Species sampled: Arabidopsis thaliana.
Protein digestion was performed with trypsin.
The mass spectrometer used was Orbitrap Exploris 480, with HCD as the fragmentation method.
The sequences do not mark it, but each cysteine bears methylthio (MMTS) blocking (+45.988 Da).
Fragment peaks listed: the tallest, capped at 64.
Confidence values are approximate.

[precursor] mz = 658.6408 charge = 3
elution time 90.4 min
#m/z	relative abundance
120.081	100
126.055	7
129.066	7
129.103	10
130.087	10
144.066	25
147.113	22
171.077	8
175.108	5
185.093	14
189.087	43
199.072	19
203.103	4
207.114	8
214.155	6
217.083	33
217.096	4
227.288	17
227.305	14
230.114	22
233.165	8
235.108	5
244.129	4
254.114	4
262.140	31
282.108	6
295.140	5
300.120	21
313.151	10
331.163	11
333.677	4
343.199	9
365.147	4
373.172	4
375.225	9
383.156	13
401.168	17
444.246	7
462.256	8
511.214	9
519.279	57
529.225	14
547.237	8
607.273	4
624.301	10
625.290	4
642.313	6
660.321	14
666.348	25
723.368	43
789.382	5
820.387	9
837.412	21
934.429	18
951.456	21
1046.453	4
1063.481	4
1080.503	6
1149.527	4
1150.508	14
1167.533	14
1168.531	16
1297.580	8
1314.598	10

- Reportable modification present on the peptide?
  None to report.

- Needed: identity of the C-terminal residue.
  Lysine, written K.

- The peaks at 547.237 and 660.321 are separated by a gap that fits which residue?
  Gap 113.084: leucine or isoleucine (L/I), residue mass 113.084.

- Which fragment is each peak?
  y1 147.113 | y2 262.140 | y3 375.225 | y4 462.256 | y5 519.279 | y6 666.348 | y6++ 333.677 | y7 723.368 | y8 837.412 | y9 951.456 | y10 1080.503 | y11 1167.533 | y12 1314.598 | b2 217.083 | b5 547.237 | b6 660.321 | y1-H2O 129.103 | y1-NH3 130.087 | y2-H2O 244.129 | y4-H2O 444.246 | y8-NH3 820.387 | y9-NH3 934.429 | y10-NH3 1063.481 | y11-H2O 1149.527 | y11-NH3 1150.508 | y12-NH3 1297.580 | b2-H2O 199.072 | b3-H2O 300.120 | b4-H2O 401.168 | b5-H2O 529.225 | b6-H2O 642.313 | b7-H2O 789.382 | a2 189.087 | internal TT-CO 175.108 | internal TT-H2O 185.093 | internal TT 203.103 | internal FS-CO 207.114 | internal FS-H2O 217.096 | internal TQ 230.114 | internal FS 235.108 | internal TTQ-H2O 313.151 | internal TTQ 331.163 | internal TQL 343.199 | internal GSID 373.172 | imm F 120.081 | y11 iso1 1168.531

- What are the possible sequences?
  DTTTQLFSENNGFGSIDK (99%)

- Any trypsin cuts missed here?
  None were missed.

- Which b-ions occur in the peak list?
  b2, b5 and b6.